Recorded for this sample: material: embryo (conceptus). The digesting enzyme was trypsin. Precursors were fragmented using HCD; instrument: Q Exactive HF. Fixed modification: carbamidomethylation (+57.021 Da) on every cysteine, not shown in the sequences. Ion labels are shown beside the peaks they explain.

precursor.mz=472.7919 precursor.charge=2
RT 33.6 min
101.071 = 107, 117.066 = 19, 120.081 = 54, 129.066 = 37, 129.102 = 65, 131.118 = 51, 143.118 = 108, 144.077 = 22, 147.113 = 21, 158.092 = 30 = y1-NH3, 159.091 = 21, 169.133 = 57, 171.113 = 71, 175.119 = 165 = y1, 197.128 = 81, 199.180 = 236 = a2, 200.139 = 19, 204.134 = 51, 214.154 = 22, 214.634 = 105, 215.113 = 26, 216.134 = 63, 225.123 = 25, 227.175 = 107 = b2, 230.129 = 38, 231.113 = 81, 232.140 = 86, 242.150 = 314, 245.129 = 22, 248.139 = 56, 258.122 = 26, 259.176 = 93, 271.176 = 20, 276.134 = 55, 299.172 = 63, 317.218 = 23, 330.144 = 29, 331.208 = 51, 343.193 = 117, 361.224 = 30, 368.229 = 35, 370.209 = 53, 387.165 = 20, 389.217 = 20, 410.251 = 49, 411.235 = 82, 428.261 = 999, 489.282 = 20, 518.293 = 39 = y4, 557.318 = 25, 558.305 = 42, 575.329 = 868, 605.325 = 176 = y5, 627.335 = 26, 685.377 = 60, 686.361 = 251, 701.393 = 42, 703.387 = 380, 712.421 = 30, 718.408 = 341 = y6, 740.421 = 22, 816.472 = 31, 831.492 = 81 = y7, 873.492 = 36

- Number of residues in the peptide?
  Residue count: 8.

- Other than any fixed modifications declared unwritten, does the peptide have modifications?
  None.

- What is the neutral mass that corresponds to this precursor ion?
  Neutral mass: 943.569 Da; formula: (m/z − 1.00728) × 2.

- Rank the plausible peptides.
  ILLSTLER
P(correct): 0.98